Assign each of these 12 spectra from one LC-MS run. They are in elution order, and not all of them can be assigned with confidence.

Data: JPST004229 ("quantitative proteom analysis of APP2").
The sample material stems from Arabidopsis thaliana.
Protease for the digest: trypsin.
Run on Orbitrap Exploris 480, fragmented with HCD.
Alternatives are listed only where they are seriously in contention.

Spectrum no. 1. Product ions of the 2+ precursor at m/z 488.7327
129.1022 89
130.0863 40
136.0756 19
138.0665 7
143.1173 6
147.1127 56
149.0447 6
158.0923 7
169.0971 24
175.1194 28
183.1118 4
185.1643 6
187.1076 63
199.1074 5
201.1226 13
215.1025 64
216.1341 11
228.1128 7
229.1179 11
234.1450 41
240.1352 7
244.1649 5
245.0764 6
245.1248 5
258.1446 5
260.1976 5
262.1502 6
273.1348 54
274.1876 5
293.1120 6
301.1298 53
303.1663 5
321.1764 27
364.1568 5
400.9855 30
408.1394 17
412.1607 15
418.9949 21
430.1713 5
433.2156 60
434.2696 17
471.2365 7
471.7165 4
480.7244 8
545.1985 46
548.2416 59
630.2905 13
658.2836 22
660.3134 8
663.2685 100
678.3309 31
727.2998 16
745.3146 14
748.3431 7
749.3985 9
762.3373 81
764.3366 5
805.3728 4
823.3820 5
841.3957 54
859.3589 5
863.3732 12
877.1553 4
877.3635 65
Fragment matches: 147.1127 -> y(1) +K, 748.3431 -> y(7), 863.3732 -> y(8) +D, 229.1179 -> b(2) +ID, 129.1022 -> y(1)-H2O, 130.0863 -> y(1)-NH3, 201.1226 -> a(2)
Plausible peptides:
- IDASEEANK [45%]
Likely also present: HYEDLSSK, charge 2, m/z 489.73; its peaks: 234.1450 -> y(2), 301.1298 -> b(2), 321.1764 -> y(3), 430.1713 -> b(3), 545.1985 -> b(4), 658.2836 -> b(5), 678.3309 -> y(6), 745.3146 -> b(6), 841.3957 -> y(7)

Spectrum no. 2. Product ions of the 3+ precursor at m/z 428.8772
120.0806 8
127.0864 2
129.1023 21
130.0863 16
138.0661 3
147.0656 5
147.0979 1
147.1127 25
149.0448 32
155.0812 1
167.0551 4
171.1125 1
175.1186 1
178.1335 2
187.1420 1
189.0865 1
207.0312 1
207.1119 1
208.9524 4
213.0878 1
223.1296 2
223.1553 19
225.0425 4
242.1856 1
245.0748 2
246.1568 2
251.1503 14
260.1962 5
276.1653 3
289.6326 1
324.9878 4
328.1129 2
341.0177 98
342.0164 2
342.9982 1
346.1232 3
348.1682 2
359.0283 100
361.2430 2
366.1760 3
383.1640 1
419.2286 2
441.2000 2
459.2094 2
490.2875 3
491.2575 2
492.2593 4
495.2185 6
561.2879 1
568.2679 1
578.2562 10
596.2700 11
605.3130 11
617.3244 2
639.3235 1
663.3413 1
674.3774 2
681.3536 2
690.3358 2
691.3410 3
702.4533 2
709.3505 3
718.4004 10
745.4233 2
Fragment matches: -
Plausible peptides: unassigned
Several fragments fit a peptide of similar m/z: HIDETLK, charge 2, m/z 428.23; its peaks: 147.1127 -> y(1), 251.1503 -> b(2), 260.1962 -> y(2), 361.2430 -> y(3), 366.1760 -> b(3), 490.2875 -> y(4), 495.2185 -> b(4), 596.2700 -> b(5), 605.3130 -> y(5), 709.3505 -> b(6), 718.4004 -> y(6)

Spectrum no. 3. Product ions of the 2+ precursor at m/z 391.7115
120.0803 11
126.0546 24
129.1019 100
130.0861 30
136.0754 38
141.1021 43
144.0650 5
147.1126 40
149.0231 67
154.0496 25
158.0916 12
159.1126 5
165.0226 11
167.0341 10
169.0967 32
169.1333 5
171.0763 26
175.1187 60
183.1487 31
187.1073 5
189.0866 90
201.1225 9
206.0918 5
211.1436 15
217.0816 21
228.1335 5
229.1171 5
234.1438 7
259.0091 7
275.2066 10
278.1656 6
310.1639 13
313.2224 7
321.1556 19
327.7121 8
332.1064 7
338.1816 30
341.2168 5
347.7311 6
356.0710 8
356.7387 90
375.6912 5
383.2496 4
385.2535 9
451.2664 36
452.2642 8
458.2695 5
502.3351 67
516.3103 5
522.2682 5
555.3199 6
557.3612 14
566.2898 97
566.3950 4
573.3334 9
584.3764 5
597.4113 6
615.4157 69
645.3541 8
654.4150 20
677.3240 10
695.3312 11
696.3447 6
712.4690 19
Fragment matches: 147.1126 -> y(1) +K, 234.1438 -> y(2) +S, 645.3541 -> y(6), 338.1816 -> b(3) +HIS, 129.1019 -> y(1)-H2O, 130.0861 -> y(1)-NH3
Plausible peptides:
- HISPNSK [45%]

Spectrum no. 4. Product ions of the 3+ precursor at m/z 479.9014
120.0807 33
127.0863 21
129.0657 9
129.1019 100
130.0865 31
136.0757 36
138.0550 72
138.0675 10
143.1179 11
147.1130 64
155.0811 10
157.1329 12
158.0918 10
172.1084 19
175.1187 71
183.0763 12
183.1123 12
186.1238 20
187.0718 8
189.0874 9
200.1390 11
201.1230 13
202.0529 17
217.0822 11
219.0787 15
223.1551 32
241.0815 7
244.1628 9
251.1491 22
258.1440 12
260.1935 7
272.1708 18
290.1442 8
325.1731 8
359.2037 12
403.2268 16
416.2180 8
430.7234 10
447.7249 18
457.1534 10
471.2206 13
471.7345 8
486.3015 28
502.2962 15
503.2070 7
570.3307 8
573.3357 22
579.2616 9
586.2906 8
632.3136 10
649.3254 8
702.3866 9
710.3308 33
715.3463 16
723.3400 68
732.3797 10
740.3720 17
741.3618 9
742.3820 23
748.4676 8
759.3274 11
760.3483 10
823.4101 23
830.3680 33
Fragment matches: -
Plausible peptides: no reliable match

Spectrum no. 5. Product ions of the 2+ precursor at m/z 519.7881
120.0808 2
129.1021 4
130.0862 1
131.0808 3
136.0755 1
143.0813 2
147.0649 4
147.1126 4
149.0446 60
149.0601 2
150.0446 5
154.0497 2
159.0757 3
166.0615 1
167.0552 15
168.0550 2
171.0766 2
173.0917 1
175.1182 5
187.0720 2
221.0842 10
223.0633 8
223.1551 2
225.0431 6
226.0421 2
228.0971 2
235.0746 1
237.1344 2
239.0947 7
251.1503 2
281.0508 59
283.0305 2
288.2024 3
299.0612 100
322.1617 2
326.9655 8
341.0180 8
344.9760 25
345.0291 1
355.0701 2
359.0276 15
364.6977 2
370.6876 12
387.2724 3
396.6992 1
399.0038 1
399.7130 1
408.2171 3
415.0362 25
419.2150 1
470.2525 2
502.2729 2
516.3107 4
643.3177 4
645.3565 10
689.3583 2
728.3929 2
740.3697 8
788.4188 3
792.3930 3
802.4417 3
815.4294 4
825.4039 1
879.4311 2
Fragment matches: -
Plausible peptides: no reliable match

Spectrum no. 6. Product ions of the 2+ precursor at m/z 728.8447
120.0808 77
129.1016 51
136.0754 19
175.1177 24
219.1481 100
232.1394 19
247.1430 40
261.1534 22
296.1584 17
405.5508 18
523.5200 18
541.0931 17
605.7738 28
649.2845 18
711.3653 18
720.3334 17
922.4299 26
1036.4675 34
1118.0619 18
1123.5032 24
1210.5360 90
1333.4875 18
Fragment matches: 922.4299 -> y(9), 1036.4675 -> y(10) +N, 1123.5032 -> y(11) +S, 1210.5360 -> y(12) +S, 605.7738 -> y(12)^2, 247.1430 -> b(2) +FV, 649.2845 -> b(7), 129.1016 -> y(1)-H2O, 219.1481 -> a(2), 720.3334 -> precursor-NH3^2, 120.0808 -> imm(F)
Plausible peptides:
- FVSSNGGGGDRFEK [90%]

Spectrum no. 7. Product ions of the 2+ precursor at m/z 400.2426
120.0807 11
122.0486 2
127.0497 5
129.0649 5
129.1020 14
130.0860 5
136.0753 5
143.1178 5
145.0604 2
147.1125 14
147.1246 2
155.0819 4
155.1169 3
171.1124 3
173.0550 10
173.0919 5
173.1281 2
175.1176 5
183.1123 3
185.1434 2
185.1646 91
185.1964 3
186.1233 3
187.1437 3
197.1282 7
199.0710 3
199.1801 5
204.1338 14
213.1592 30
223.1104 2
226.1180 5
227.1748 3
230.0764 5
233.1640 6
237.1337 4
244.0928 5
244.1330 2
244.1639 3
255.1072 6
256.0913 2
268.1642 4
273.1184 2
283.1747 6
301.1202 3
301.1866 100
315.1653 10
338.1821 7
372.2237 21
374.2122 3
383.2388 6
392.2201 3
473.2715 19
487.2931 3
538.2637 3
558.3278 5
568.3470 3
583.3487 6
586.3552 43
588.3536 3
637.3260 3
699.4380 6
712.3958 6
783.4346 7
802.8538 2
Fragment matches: -
Plausible peptides: not identified

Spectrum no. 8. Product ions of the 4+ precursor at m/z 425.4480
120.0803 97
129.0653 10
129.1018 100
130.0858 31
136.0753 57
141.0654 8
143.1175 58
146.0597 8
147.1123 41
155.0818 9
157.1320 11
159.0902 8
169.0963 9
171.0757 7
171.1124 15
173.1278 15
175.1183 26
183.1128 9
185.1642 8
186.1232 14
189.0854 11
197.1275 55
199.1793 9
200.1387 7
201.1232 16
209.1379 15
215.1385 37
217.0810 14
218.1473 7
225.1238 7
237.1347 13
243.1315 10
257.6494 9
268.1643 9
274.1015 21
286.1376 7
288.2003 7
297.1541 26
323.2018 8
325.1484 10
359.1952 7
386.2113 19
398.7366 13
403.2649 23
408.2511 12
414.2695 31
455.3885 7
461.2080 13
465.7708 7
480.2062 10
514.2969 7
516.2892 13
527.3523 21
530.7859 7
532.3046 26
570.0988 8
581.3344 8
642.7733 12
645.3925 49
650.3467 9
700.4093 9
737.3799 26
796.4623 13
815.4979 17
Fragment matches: -
Plausible peptides: unknown

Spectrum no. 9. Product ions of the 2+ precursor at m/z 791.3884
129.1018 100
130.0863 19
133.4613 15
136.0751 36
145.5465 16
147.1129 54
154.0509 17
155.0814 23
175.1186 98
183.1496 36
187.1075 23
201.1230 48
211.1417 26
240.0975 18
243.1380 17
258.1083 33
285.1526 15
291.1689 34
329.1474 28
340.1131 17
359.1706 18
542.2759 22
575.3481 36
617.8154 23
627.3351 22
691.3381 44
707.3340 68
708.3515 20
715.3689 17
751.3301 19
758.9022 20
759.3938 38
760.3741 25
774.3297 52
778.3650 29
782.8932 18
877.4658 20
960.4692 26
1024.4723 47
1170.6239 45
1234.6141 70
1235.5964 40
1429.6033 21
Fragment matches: -
Plausible peptides: none found

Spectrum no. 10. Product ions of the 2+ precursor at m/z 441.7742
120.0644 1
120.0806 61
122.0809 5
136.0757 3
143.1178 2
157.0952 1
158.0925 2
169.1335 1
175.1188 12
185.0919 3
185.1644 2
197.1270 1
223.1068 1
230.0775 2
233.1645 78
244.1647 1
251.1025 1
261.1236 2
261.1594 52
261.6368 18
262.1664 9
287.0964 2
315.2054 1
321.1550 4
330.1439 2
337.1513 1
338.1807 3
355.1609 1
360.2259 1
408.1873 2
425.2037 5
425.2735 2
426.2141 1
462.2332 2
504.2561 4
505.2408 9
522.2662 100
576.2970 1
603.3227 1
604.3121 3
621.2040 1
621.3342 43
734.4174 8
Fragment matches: -
Plausible peptides: unknown

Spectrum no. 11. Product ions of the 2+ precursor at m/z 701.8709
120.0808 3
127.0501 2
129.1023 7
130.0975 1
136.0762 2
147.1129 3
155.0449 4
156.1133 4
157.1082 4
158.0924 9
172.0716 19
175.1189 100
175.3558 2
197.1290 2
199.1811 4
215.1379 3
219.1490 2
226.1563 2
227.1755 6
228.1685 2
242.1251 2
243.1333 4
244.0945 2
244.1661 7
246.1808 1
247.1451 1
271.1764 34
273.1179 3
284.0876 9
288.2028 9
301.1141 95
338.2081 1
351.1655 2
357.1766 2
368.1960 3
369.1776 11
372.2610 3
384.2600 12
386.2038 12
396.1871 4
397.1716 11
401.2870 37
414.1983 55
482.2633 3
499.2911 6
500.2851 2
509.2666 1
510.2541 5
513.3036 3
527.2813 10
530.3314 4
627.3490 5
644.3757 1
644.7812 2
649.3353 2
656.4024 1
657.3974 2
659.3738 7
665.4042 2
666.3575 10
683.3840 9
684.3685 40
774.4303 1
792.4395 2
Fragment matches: -
Plausible peptides: no reliable match

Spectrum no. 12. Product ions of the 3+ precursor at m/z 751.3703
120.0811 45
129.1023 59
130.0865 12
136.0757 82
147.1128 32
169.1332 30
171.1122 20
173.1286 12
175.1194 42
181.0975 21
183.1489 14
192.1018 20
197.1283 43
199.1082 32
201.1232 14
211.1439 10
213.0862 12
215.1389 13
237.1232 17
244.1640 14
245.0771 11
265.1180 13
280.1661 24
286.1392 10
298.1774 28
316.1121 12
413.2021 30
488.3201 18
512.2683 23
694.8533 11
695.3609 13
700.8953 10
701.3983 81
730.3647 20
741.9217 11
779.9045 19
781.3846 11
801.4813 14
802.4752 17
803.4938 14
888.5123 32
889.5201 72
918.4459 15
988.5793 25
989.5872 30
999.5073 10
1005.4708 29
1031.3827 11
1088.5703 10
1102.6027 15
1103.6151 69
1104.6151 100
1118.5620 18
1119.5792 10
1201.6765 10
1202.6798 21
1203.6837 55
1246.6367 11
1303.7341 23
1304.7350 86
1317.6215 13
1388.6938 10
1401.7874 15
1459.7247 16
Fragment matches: -
Plausible peptides: unknown
Several fragments fit a peptide of similar m/z: VPTVDVSVVDLTVR, charge 2, m/z 749.93; its peaks: 175.1194 -> y(1), 197.1283 -> b(2), 298.1774 -> b(3), 488.3201 -> y(4), 512.2683 -> b(5), 801.4813 -> y(7), 888.5123 -> y(8), 1102.6027 -> y(10), 1201.6765 -> y(11)